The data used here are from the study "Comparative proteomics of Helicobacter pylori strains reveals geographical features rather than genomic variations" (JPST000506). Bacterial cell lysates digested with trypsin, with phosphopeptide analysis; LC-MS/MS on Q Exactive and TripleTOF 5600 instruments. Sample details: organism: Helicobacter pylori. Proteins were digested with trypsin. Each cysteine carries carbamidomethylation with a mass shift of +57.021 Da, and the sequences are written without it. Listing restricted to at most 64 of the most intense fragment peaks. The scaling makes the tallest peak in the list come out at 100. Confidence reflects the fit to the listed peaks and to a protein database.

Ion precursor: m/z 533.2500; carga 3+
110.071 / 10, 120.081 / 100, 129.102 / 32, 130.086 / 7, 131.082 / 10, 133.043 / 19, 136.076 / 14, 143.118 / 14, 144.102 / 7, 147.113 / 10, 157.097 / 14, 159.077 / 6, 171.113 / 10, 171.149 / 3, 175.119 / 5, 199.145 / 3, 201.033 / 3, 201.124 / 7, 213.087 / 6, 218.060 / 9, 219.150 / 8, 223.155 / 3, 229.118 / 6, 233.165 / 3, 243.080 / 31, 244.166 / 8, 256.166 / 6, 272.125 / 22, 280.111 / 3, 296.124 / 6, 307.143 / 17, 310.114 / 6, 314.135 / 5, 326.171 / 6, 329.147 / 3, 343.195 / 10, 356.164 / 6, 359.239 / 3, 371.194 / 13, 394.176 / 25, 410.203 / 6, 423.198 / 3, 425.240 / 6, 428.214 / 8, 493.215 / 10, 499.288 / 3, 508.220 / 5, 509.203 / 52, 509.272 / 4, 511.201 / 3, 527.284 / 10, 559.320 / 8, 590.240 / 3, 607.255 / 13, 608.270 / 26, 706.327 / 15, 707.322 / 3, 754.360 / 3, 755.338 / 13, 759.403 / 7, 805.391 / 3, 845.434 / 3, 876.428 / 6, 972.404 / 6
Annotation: 147.11 is y1, 307.14 is y2, 394.18 is y3, 509.20 is y4, 608.27 is y5, 755.34 is y6, 972.40 is y8, 157.10 is b2, 272.13 is b3, 371.19 is b4, 527.28 is b6, 130.09 is y1-NH3, 296.12 is y5-NH3^2+, 509.27 is b6-H2O, 129.10 is a2, 343.20 is a4, 499.29 is a6, 171.15 is int. VV-CO, 199.15 is int. VV, 218.06 is int. GC, 256.17 is int. VVG, 120.08 is imm F, 133.04 is imm C(cam)
Best hit: VGDVVGVGCFVN[Deamidated]SCK (near certain)
Elemental formula: C67H108N18O23S2
Monoisotopic mass: 1596.7276 Da
Matched intensity: 59%